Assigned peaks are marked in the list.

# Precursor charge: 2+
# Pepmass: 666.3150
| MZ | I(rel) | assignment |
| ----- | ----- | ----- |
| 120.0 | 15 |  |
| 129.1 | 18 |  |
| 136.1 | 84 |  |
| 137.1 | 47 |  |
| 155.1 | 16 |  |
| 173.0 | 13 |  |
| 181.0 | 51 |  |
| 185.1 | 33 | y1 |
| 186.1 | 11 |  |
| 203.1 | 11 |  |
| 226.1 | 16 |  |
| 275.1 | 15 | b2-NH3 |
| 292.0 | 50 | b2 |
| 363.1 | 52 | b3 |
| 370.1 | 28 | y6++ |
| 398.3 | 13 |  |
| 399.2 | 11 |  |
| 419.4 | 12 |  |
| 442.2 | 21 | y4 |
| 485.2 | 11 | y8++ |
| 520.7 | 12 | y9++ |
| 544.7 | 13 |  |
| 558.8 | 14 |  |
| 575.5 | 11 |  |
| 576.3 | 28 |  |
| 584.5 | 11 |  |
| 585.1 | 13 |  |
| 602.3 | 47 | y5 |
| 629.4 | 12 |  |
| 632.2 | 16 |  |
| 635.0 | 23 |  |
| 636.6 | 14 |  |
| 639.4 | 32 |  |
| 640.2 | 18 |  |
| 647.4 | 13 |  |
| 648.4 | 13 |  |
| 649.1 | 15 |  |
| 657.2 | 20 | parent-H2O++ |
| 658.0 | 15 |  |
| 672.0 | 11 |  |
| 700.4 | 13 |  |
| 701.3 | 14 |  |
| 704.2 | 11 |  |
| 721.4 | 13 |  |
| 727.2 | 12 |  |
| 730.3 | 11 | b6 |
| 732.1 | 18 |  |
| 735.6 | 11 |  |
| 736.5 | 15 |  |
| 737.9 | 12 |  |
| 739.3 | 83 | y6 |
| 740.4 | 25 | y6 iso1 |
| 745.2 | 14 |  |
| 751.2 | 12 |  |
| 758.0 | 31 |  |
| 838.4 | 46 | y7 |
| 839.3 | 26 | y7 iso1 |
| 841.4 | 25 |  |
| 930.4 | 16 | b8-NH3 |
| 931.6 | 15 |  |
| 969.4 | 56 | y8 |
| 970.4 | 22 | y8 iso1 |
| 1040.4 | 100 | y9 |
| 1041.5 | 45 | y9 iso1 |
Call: YQAMVHC[Carbamidomethyl]GSIR[Label:13C(6)15N(4)]
Assignment confidence: 99%
Competing matches: none in contention
Modified residues: carbamidomethylation on C7 and a heavy SILAC label on R11
Elemental formula: C49[13C]6H88N14[15N]4O16S2
Calculated mass: 1330.6150 Da
Mass error: +0.4 ppm
Share of listed intensity explained: 47%
Organism: Homo sapiens
Observed mass: 1330.615 Da
Order not fixed by the main ion series: Y1-Q2, G8-I10

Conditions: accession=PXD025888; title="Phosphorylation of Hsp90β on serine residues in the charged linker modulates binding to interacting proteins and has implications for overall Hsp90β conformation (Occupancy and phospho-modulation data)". Organism: Homo sapiens. Instrument for these spectra: Orbitrap Fusion. MS2 resolution: low (0.5 m/z tolerance).